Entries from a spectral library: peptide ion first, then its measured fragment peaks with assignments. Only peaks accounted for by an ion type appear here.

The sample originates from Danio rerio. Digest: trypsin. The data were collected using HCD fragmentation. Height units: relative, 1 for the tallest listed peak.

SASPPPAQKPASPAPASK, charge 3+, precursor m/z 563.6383
157.098, 0.37 internal SP-CO
159.077, 0.42 b2
167.082, 0.08 internal SP-H2O
167.118, 0.06 internal PP-CO
169.098, 0.14 internal PA
185.093, 0.20 internal SP
195.114, 0.09 internal PP
216.135, 0.06 y2-H2O
234.146, 0.14 y2
240.135, 0.08 internal APA
246.110, 0.11 b3
256.130, 0.09 internal ASP
264.135, 0.18 internal SPP-H2O
282.146, 0.07 internal SPP
297.157, 0.13 internal PAQ
384.225, 0.06 y4-H2O
394.207, 0.06 internal PPAQ
402.236, 0.37 y4
413.227, 0.08 y9 2+
425.252, 0.06 internal PAQK
481.937, 0.33 y15 3+
491.264, 0.06 internal PPPAQ
522.306, 0.19 internal PPAQK
570.326, 0.23 y6
619.358, 0.10 internal PPPAQK
625.351, 0.45 y13 2+
657.359, 0.13 y7
664.872, 0.06 y14-H2O 2+
673.877, 1.00 y14 2+
722.403, 0.25 y15 2+
728.391, 0.04 y8
765.916, 0.06 y16 2+
766.424, 0.07 y16 2+ isotope
825.448, 0.41 y9
953.550, 0.07 y10
1249.697, 0.10 y13
1346.753, 0.05 y14
1347.748, 0.07 y14 isotope
Conf.: 0.99

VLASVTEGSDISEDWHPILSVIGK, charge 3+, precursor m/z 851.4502
185.129, 0.09 internal LA
185.165, 1.00 a2
187.108, 0.10 y2-NH3
201.124, 0.10 internal VT
204.135, 0.44 y2
213.160, 1.00 b2
229.119, 0.09 internal DI
231.098, 0.19 internal TE
240.135, 0.21 internal ASV-H2O
258.145, 0.10 internal ASV
284.197, 0.24 b3
288.120, 0.09 internal TEG
317.219, 0.34 y3
353.218, 0.39 b4-H2O
359.194, 0.11 internal ASVT
371.229, 0.19 b4
416.288, 0.08 y4
452.289, 0.10 b5-H2O
503.317, 0.17 y5
616.404, 0.19 y6
740.896, 0.13 y13 2+
797.437, 0.08 y14 2+
826.541, 0.94 y8
898.469, 0.08 y16 2+
926.980, 0.25 y17 2+
963.602, 0.21 y9
1042.024, 0.31 y19 2+
1149.688, 0.16 y10
1264.716, 0.15 y11
1393.752, 0.10 y12
1394.760, 0.10 y12 isotope
1480.785, 0.39 y13
1593.865, 0.09 y14
Conf.: 0.99